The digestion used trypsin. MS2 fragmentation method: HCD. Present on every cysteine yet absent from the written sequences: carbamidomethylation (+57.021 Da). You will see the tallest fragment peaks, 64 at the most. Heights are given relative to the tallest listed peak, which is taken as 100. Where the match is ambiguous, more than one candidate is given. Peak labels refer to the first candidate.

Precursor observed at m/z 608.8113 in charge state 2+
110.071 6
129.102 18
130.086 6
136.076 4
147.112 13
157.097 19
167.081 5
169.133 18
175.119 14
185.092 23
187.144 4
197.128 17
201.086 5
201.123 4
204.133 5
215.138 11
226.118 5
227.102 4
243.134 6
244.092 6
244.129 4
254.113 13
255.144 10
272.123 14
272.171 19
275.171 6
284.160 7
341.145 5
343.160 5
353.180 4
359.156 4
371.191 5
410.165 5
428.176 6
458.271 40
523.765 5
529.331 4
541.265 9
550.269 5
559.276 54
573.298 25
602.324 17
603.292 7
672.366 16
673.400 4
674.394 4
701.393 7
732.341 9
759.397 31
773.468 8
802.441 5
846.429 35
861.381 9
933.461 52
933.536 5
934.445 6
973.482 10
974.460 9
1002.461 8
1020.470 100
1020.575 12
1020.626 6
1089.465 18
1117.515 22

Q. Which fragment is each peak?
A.
mz,ion
175.119,y1 +R
272.171,y2 +P
458.271,y4 +SV
573.298,y5 +D
672.366,y6 +V
759.397,y7 +S
846.429,y8 +S
933.461,y9 +S
559.276,y11^2 +PS
197.128,b2 +VP
284.160,b3 +S
371.191,b4 +S
255.144,y2-NH3
550.269,y11-H2O^2
353.180,b4-H2O
169.133,a2
157.097,internal PS-CO
167.081,internal PS-H2O
185.092,internal PS
254.113,internal PSS-H2O
272.123,internal PSS
359.156,internal PSSS

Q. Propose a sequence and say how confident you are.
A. VPSSSSVDSVPR, 99%

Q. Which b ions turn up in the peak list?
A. b2, b3 and b4.

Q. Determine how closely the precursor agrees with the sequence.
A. The m/z should be 608.8120 in theory, so the error is -1.2 ppm.

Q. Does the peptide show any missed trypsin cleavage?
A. Zero missed sites.

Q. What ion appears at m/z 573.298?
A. You are looking at y5 at m/z 573.298, which corresponds to the last 5 residues (DSVPR), charge 1+.